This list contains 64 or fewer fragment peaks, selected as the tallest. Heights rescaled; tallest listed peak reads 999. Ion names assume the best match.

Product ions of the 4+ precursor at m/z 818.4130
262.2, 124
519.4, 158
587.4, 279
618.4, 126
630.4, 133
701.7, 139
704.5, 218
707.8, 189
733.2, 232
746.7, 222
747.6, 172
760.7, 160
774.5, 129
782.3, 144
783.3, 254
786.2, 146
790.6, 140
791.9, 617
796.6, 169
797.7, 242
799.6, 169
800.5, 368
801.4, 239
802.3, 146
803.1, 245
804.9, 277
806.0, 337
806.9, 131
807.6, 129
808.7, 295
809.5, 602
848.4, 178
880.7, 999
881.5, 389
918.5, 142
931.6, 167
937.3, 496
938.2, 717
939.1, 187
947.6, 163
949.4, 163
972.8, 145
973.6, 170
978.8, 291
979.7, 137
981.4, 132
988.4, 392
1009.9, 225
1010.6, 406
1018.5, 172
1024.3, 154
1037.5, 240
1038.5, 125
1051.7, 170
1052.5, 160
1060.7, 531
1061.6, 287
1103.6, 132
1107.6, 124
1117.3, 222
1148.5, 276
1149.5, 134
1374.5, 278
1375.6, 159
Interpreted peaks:
ion	m/z
y16++	880.7
y17++ +T	931.6
y19++ +GT	1010.6
y20++ +T	1060.7
b8	938.2
b9 +V	1037.5
b9++	519.4
b21++	1107.6
b8 isotope	939.1
b9 isotope	1038.5
Hits:
#1 SDHSYAYNVITGTTPVVVHGN[+0.9840]GPIKPEFNR, tentative
#2 SDHSYAYNVITGTTPVVVHGNGPIKPEFNR as its M+1 isotope, speculative
Deamidation and a 13C precursor both add about 1 Da.

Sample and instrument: Sample species: Magallana gigas. The sample: material: gill mitochondria; extract: phosphoprotein-enriched mitochondrial proteins. Protease used: trypsin. MS2 resolution: low (0.5 m/z tolerance).